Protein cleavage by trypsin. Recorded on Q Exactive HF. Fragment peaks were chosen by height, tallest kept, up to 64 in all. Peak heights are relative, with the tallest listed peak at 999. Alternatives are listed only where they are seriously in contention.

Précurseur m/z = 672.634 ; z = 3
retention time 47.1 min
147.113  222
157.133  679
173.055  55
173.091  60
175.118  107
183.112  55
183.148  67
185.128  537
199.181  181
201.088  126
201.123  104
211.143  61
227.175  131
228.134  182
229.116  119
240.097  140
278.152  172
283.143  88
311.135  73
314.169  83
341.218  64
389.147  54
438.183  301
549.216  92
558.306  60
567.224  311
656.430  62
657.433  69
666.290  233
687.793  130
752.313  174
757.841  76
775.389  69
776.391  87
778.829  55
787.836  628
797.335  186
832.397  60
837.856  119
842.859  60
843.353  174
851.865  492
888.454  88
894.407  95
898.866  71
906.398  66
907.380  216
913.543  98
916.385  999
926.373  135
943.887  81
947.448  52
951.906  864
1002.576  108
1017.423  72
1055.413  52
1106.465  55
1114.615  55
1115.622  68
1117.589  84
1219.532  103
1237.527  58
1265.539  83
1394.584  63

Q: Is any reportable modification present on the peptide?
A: Yes, it has carbamidomethylation on C14.

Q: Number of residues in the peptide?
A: 16 residues in total.

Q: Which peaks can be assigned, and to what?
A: 147.113 is y1, 278.152 is y2, 438.183 is y3, 567.224 is y4, 666.290 is y5, 797.335 is y6, 926.373 is y7, 1055.413 is y8, 687.793 is y10(2+), 752.313 is y11(2+), 787.836 is y12(2+), 851.865 is y13(2+), 916.385 is y14(2+), 951.906 is y15(2+), 185.128 is b2, 314.169 is b3, 549.216 is y4-H2O, 778.829 is y12-H2O(2+), 842.859 is y13-H2O(2+), 843.353 is y13-NH3(2+), 907.380 is y14-H2O(2+), 157.133 is a2, 173.091 is AE-CO internal, 201.088 is AE internal, 201.123 is VE-CO internal, 229.116 is VE internal, 389.147 is VEC[Carbamidomethyl] internal

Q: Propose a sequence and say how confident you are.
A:
#1 LAEQAERYEEMVEC[Carbamidomethyl]MK (confident)

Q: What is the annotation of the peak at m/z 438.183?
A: The annotation at m/z 438.183 is y3, which stands for the last 3 residues (CMK), charge 1+.